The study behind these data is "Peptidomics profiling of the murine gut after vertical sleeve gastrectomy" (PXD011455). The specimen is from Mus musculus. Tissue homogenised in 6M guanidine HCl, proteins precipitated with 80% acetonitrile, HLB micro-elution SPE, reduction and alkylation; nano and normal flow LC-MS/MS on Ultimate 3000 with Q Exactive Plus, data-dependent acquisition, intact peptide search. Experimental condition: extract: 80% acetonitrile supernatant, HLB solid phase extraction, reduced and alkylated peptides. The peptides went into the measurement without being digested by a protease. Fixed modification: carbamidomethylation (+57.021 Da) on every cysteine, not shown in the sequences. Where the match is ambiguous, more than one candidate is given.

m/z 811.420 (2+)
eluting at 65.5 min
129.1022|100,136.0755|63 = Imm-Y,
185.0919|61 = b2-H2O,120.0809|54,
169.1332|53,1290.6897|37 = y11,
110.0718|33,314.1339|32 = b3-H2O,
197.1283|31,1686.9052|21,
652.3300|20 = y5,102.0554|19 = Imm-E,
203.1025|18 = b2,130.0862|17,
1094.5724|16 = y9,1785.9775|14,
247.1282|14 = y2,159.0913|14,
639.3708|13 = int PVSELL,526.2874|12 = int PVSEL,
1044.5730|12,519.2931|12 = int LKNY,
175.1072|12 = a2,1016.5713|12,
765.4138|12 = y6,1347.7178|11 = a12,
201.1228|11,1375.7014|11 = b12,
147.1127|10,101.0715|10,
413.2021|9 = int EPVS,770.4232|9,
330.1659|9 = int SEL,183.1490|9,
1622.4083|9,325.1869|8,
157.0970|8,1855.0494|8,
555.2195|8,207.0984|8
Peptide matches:
* TTEPVSELLKNYLD (confidence 0.90)
Molecular formula: C72H116N16O26 | From protein: Cathepsin D (Ctsd, P18242) | Observed mass: 1620.825 Da | Order taken from the database: P4-V5, S6-L8, K10-Y12, L13-D14